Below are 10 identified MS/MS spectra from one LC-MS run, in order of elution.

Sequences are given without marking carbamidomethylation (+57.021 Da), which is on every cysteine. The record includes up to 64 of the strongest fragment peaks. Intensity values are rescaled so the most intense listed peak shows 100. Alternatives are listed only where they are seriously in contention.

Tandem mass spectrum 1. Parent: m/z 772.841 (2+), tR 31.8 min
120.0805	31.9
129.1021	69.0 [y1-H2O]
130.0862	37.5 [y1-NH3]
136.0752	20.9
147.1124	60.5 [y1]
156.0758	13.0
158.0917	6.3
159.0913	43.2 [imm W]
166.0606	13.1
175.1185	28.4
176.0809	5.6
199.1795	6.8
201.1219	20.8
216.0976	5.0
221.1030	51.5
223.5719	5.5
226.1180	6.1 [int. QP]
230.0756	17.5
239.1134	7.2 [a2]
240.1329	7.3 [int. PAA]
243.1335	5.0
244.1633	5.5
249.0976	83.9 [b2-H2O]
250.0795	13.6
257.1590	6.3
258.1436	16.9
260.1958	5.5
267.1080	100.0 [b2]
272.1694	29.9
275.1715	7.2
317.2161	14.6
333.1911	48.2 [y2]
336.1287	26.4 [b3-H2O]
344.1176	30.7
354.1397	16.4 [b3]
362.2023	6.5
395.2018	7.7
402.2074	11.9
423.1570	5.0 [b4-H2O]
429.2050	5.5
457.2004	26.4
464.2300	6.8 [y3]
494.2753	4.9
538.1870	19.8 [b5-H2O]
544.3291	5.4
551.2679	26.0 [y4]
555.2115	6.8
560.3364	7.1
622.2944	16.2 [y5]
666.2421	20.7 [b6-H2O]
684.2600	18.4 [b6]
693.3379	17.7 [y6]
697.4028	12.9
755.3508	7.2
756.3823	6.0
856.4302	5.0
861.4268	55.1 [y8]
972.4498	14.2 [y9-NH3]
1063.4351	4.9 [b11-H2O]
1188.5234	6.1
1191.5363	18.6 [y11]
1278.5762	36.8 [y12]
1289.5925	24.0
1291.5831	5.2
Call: EHSSDQPAAASMWK
Reliability: 99%

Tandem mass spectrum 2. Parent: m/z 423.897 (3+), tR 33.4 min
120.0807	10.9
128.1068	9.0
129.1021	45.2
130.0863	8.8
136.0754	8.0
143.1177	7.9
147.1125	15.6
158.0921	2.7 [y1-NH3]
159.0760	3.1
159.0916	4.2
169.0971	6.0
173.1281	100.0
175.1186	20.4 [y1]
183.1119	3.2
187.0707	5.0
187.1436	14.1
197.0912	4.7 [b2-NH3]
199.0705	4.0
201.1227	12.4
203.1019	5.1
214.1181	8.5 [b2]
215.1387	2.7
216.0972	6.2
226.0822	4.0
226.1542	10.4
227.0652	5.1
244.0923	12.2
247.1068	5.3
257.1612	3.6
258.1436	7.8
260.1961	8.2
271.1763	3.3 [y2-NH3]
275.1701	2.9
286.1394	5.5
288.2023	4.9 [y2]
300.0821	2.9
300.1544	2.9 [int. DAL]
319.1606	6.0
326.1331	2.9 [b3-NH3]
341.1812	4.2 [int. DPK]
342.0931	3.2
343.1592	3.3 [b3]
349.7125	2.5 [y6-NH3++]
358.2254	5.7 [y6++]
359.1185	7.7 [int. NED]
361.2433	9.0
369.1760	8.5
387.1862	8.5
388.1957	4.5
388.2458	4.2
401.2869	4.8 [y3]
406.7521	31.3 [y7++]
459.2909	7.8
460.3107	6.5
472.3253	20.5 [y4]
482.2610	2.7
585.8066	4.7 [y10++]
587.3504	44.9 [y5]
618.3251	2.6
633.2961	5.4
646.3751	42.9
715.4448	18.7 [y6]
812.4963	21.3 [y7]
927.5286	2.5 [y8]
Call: VNEDPKDALLR
Reliability: 99%

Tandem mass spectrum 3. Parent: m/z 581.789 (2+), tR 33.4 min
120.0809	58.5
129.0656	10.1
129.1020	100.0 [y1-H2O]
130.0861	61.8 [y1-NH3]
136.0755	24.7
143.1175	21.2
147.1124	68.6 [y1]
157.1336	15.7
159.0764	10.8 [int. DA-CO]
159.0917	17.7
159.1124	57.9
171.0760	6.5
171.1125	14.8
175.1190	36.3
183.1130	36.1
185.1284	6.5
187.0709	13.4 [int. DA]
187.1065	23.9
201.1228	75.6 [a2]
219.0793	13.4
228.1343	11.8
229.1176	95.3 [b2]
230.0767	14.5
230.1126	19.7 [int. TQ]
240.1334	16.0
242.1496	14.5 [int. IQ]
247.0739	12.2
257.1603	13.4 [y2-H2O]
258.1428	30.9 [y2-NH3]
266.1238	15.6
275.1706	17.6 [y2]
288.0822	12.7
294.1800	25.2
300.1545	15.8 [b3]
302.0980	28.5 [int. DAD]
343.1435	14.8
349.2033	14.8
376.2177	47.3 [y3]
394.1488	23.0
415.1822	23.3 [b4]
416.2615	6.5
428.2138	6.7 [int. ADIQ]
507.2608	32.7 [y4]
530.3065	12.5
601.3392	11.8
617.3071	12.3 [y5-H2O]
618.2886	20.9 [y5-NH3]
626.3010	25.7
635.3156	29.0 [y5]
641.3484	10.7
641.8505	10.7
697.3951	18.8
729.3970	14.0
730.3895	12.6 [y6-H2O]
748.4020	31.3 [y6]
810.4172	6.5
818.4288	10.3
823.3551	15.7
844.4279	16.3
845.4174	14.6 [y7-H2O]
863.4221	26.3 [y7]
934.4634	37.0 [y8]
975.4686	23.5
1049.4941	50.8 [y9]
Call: IDADIQMTQK
Reliability: 99%

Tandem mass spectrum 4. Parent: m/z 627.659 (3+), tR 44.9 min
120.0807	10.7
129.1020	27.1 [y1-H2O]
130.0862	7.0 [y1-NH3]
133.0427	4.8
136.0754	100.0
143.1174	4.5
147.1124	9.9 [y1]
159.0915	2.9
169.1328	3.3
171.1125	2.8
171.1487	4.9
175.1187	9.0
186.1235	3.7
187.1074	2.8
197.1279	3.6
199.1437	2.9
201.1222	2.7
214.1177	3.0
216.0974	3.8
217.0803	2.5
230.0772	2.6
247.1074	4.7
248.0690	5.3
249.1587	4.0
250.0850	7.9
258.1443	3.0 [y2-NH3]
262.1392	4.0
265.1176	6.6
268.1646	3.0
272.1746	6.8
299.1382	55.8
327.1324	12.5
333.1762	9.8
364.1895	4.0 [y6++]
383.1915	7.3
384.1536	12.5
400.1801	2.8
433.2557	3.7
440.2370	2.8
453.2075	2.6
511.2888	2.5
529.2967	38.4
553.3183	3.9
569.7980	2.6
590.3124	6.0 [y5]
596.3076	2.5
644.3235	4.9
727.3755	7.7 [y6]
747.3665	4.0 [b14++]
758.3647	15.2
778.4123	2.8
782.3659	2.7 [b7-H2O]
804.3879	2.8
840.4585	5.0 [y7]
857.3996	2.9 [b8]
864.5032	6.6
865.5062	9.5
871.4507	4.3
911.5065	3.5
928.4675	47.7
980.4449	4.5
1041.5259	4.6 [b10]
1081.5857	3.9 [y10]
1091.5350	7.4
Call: KLDVNDDGAILHSDLQK
Reliability: 90%
Further peaks fit a co-eluting peptide: YYGINDPVADK, charge 2, m/z 627.80; its peaks: y2 262.1392, b2 327.1324, y3 333.1762, b3 384.1536, y5 529.2967, y6 644.3235, y7 758.3647, y8 871.4507, y9 928.4675, y10 1091.5350

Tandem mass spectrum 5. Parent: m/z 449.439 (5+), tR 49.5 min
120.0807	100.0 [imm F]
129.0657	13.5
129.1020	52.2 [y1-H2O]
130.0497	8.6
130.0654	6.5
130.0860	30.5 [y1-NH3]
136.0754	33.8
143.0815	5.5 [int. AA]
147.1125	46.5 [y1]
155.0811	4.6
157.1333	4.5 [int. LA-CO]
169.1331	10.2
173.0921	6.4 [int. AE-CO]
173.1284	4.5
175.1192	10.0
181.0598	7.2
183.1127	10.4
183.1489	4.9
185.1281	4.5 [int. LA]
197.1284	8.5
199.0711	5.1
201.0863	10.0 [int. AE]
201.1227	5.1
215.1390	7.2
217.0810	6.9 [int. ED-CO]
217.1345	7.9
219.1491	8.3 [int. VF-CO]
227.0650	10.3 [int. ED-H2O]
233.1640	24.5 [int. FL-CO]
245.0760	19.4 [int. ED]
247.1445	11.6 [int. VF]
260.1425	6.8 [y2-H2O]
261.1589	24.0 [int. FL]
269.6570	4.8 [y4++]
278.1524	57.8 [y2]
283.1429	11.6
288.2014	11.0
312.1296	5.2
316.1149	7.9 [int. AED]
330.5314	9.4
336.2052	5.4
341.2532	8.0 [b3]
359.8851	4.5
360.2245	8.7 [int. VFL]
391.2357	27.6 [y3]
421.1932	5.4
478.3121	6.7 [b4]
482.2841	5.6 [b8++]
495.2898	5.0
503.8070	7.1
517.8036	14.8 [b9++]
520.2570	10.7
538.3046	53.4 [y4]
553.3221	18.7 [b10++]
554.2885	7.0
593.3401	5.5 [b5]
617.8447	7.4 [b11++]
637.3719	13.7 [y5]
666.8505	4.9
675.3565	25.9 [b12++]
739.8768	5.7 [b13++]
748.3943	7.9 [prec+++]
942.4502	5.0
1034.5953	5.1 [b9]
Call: KLVHDKELAAEDEQVFLMK
Reliability: 99%

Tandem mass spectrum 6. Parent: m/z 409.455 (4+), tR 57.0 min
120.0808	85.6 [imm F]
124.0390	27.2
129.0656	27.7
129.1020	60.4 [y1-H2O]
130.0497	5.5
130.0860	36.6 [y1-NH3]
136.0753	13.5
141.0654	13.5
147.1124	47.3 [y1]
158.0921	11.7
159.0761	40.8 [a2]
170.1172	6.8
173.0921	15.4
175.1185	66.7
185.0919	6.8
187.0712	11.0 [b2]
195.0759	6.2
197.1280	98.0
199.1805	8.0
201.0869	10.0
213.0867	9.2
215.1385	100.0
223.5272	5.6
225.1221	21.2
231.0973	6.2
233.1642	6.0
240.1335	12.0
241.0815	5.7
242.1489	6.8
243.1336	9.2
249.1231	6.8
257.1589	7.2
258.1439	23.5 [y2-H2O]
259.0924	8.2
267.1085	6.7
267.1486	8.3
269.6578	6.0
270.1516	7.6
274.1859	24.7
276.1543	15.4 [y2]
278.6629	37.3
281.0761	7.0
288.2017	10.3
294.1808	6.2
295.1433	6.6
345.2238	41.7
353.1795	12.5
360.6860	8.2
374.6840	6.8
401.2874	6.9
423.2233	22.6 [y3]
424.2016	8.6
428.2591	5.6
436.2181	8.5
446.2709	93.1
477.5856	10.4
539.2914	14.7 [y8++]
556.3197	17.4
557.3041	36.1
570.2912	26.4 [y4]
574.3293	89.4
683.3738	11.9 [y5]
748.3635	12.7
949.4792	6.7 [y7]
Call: DAEEIKEHLFFEK
Reliability: 99%

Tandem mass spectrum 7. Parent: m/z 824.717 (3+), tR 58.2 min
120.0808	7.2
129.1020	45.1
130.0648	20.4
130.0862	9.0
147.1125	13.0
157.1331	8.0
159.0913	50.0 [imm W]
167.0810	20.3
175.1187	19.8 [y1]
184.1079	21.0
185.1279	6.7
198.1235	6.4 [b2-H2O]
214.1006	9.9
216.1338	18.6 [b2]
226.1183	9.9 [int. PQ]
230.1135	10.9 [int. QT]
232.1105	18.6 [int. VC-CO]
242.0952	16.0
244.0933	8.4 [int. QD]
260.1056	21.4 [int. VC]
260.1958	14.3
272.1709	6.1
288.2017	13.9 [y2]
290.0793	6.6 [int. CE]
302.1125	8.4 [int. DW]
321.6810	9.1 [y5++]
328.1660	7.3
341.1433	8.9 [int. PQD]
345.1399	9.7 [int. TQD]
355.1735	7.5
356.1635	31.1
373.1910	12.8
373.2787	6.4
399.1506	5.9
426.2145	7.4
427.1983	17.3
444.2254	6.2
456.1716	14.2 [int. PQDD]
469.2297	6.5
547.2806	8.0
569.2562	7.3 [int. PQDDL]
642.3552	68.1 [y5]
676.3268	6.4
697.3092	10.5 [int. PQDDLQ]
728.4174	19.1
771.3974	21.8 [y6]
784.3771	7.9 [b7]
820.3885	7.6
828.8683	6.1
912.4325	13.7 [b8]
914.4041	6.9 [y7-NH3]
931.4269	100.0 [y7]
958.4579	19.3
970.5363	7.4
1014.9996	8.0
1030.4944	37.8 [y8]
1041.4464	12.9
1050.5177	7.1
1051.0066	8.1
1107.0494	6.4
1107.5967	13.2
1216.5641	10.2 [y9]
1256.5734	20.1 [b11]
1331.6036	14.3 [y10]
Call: SKPQDDLQTQDWVCEPQELR
Reliability: 99%

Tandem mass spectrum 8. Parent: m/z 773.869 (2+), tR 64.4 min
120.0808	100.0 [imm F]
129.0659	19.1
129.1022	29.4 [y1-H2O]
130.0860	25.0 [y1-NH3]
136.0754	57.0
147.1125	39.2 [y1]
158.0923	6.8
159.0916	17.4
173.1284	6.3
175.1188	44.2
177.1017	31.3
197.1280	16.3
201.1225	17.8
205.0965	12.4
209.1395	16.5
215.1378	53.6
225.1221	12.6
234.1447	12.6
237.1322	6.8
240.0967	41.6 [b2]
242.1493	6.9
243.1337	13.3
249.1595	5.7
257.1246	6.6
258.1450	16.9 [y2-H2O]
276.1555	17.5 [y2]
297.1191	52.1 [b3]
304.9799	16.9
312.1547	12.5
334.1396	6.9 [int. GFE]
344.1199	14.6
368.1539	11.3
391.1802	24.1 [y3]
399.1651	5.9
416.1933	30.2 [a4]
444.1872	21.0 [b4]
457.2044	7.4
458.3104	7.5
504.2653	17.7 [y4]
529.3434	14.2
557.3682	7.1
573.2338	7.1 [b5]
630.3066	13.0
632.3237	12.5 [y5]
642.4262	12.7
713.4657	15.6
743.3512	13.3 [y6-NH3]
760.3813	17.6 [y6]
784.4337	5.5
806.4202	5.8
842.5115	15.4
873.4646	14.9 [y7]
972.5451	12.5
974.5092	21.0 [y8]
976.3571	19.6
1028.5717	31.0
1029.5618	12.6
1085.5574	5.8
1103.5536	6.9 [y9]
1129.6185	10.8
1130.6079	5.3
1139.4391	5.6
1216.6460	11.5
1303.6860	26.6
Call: [-17.0265]-QQGFETLQQIDEK
Reliability: 99%

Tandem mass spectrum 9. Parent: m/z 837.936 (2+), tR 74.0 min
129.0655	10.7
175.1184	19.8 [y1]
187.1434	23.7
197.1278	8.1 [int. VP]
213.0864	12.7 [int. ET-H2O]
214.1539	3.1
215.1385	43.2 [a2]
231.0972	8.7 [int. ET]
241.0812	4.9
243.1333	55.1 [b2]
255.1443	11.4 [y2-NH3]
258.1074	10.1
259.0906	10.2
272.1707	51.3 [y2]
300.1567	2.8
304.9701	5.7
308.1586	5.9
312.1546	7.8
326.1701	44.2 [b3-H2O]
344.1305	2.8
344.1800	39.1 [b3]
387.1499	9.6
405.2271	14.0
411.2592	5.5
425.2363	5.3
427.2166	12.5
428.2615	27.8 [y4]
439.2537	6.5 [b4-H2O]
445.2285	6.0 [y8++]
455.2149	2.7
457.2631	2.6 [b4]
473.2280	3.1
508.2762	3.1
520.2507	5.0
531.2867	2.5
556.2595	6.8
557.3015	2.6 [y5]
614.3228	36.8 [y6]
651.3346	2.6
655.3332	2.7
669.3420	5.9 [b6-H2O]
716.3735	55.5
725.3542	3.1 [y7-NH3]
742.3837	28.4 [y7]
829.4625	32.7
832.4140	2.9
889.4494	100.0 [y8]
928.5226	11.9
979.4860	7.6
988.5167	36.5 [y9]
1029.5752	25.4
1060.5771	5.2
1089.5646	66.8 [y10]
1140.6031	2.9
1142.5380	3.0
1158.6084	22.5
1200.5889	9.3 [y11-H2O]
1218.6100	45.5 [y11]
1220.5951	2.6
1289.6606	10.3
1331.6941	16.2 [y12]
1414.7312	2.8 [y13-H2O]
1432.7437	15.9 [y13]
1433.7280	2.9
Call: LETLETVFQGEGVPR
Reliability: 99%
Further peaks fit a co-eluting peptide: GAEEMETVIPVDVMR, charge 2, m/z 838.40; its peaks: b2 129.0655, b3 258.1074, b4 387.1499, y3 405.2271, y4 520.2507, y6 716.3735, y7 829.4625, y8 928.5226, y9 1029.5752, y10 1158.6084, y11 1289.6606

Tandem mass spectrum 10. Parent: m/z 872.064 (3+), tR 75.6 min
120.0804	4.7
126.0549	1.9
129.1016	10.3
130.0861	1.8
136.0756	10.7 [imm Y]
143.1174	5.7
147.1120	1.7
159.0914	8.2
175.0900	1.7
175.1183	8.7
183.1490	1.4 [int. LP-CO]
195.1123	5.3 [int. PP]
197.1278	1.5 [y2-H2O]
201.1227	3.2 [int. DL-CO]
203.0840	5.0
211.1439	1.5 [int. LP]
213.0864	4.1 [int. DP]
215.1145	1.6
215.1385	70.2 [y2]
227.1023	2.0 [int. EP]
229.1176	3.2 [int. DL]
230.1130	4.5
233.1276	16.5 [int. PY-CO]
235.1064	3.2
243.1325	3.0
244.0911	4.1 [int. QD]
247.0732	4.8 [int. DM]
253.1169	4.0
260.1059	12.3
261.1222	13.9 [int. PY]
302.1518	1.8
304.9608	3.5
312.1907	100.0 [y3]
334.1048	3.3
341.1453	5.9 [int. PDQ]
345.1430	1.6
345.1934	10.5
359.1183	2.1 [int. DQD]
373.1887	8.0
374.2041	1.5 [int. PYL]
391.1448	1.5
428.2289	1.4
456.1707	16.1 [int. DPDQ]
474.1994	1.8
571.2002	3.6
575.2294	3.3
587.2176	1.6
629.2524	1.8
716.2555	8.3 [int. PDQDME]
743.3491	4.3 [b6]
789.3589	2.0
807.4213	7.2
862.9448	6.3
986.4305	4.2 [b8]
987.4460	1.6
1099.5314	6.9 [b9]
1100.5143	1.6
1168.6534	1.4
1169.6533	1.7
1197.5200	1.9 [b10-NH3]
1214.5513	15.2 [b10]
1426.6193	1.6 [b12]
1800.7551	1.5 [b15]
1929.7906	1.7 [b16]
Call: LKEEQDQDLDPDQDMEPYLPPV
Reliability: 90%

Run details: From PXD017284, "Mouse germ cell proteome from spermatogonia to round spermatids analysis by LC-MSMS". The sample was taken from Mus musculus. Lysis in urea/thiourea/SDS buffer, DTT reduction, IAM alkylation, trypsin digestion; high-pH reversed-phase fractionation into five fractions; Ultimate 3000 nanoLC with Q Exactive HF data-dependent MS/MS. Conditions of this sample: material: male germ cells; time: round spermatids; fraction: fraction 1. For digestion, trypsin was used. Mass spectrometer Q Exactive HF, fragmentation HCD.